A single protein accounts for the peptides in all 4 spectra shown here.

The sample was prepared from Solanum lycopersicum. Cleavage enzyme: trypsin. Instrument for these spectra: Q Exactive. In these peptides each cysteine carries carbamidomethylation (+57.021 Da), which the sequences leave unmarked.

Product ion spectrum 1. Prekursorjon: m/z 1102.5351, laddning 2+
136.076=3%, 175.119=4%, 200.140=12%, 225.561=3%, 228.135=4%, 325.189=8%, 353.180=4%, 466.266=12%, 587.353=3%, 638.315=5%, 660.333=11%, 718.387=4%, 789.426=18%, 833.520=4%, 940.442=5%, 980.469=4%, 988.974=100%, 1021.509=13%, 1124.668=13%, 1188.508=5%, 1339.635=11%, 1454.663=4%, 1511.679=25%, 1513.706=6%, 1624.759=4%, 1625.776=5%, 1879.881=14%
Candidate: NLPPSAIGDSSNFDAMGLLER
Match confidence: almost certain, 99%
Peak labels:
136.076=3% [unassigned], 175.119=4% [y1], 200.140=12% [a2], 225.561=3% [unassigned], 228.135=4% [b2], 325.189=8% [b3], 353.180=4% [int PPSA], 466.266=12% [int PPSAI], 587.353=3% [y5], 638.315=5% [unassigned], 660.333=11% [unassigned], 718.387=4% [y6], 789.426=18% [y7], 833.520=4% [unassigned], 940.442=5% [y18++], 980.469=4% [y19-NH3++], 988.974=100% [y19++], 1021.509=13% [b11-H2O], 1124.668=13% [unassigned], 1188.508=5% [unassigned], 1339.635=11% [y12], 1454.663=4% [y13], 1511.679=25% [y14], 1513.706=6% [unassigned], 1624.759=4% [y15], 1625.776=5% [unassigned], 1879.881=14% [y18]

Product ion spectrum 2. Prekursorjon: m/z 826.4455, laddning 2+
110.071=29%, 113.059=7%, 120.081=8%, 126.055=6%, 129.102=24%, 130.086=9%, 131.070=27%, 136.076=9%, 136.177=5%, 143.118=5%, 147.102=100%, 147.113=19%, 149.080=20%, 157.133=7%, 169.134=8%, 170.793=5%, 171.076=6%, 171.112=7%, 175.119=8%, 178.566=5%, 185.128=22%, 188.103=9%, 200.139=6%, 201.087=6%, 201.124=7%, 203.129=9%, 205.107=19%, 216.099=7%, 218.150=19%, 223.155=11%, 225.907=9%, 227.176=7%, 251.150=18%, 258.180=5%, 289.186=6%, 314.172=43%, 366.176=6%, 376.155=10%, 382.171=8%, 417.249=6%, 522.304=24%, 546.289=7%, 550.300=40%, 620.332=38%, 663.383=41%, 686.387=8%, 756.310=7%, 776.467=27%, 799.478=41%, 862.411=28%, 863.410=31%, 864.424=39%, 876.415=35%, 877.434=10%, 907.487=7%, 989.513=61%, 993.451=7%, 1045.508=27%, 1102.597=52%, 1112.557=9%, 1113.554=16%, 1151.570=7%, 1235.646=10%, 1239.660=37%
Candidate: IAEVHLLMQAEQAAK
Match confidence: almost certain, 99%
Peak labels:
110.071=29% [imm H], 113.059=7% [unassigned], 120.081=8% [unassigned], 126.055=6% [unassigned], 129.102=24% [y1-H2O], 130.086=9% [y1-NH3], 131.070=27% [unassigned], 136.076=9% [unassigned], 136.177=5% [unassigned], 143.118=5% [unassigned], 147.102=100% [unassigned], 147.113=19% [y1], 149.080=20% [unassigned], 157.133=7% [a2], 169.134=8% [unassigned], 170.793=5% [unassigned], 171.076=6% [unassigned], 171.112=7% [unassigned], 175.119=8% [unassigned], 178.566=5% [unassigned], 185.128=22% [b2], 188.103=9% [unassigned], 200.139=6% [y2-H2O], 201.087=6% [int AE], 201.124=7% [y2-NH3], 203.129=9% [unassigned], 205.107=19% [unassigned], 216.099=7% [unassigned], 218.150=19% [y2], 223.155=11% [int HL-CO], 225.907=9% [unassigned], 227.176=7% [int LL], 251.150=18% [int HL], 258.180=5% [unassigned], 289.186=6% [y3], 314.172=43% [b3], 366.176=6% [int EVH], 376.155=10% [unassigned], 382.171=8% [unassigned], 417.249=6% [y4], 522.304=24% [a5], 546.289=7% [y5], 550.300=40% [b5], 620.332=38% [y11++], 663.383=41% [b6], 686.387=8% [unassigned], 756.310=7% [unassigned], 776.467=27% [b7], 799.478=41% [unassigned], 862.411=28% [unassigned], 863.410=31% [unassigned], 864.424=39% [unassigned], 876.415=35% [unassigned], 877.434=10% [unassigned], 907.487=7% [unassigned], 989.513=61% [y9], 993.451=7% [unassigned], 1045.508=27% [unassigned], 1102.597=52% [y10], 1112.557=9% [unassigned], 1113.554=16% [unassigned], 1151.570=7% [unassigned], 1235.646=10% [b11], 1239.660=37% [y11]

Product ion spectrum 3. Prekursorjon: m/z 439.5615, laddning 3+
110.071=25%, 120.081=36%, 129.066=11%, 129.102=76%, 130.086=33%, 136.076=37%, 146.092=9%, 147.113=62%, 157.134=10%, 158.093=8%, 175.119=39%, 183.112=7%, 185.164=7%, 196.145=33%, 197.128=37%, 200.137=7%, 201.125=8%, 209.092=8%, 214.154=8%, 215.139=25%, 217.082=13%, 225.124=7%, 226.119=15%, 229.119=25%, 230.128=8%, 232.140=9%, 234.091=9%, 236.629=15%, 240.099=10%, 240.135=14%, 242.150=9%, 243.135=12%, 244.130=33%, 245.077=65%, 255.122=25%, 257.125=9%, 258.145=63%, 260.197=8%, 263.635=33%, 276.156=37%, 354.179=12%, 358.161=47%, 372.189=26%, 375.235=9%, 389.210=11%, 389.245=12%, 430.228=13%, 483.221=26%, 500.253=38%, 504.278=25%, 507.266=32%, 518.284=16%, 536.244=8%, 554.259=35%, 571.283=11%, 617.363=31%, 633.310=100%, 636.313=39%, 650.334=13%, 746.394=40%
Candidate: DKQQALDELEK
Match confidence: almost certain, 99%
Peak labels:
110.071=25% [unassigned], 120.081=36% [unassigned], 129.066=11% [unassigned], 129.102=76% [y1-H2O], 130.086=33% [y1-NH3], 136.076=37% [unassigned], 146.092=9% [unassigned], 147.113=62% [y1], 157.134=10% [unassigned], 158.093=8% [unassigned], 175.119=39% [unassigned], 183.112=7% [unassigned], 185.164=7% [unassigned], 196.145=33% [unassigned], 197.128=37% [unassigned], 200.137=7% [unassigned], 201.125=8% [unassigned], 209.092=8% [unassigned], 214.154=8% [unassigned], 215.139=25% [unassigned], 217.082=13% [unassigned], 225.124=7% [unassigned], 226.119=15% [b2-H2O], 229.119=25% [unassigned], 230.128=8% [unassigned], 232.140=9% [unassigned], 234.091=9% [unassigned], 236.629=15% [unassigned], 240.099=10% [unassigned], 240.135=14% [unassigned], 242.150=9% [unassigned], 243.135=12% [unassigned], 244.130=33% [b2], 245.077=65% [unassigned], 255.122=25% [unassigned], 257.125=9% [unassigned], 258.145=63% [y2-H2O], 260.197=8% [unassigned], 263.635=33% [unassigned], 276.156=37% [y2], 354.179=12% [b3-H2O], 358.161=47% [int LDE], 372.189=26% [b3], 375.235=9% [unassigned], 389.210=11% [unassigned], 389.245=12% [y3], 430.228=13% [unassigned], 483.221=26% [b4-NH3], 500.253=38% [b4], 504.278=25% [unassigned], 507.266=32% [unassigned], 518.284=16% [y4], 536.244=8% [unassigned], 554.259=35% [b5-NH3], 571.283=11% [b5], 617.363=31% [unassigned], 633.310=100% [y5], 636.313=39% [unassigned], 650.334=13% [unassigned], 746.394=40% [y6]

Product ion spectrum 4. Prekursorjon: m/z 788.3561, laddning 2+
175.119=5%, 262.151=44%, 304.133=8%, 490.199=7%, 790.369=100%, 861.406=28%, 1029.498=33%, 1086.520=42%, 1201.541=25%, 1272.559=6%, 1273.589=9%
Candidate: VGM(ox)ADGPAAPTSGADSR
Match confidence: almost certain, 99%
Peak labels:
175.119=5% [y1], 262.151=44% [y2], 304.133=8% [b3], 490.199=7% [b5], 790.369=100% [y8], 861.406=28% [y9], 1029.498=33% [y11], 1086.520=42% [y12], 1201.541=25% [y13], 1272.559=6% [unassigned], 1273.589=9% [unassigned]

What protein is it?
Uncharacterized protein (A0A3Q7FTM5).